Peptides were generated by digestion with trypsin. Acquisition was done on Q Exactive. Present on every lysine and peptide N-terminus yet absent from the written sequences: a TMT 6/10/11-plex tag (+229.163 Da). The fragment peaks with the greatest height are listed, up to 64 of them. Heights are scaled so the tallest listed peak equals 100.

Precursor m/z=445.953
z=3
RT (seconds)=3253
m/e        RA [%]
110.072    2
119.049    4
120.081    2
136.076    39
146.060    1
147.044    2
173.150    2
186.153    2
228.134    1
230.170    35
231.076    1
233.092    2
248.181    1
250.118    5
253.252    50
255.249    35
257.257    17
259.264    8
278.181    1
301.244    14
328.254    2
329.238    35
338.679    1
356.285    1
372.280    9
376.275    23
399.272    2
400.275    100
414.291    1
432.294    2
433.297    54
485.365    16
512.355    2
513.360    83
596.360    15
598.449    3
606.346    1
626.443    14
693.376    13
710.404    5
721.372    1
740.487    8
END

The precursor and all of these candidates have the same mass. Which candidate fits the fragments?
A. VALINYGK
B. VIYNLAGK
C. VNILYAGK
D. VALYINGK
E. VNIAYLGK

A, that is, VALINYGK. Matched fragment ions of the b and y series: 9 for A, 3 for B, 3 for C, 5 for D and 3 for E.

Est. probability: 99%
Labelled peaks: 400.275 [b2] | 513.360 [b3] | 433.297 [y2] | 136.076 [immonium Y] | 230.170 [cleaved tag] | 329.238 [b1] | 376.275 [y1] | 485.365 [a3] | 596.360 [y3] | 626.443 [b4] | 301.244 [a1] | 693.376 [y4-17] | 372.280 [a2] | 740.487 [b5] | 710.404 [y4] | 598.449 [a4] | 228.134 [internal-IN]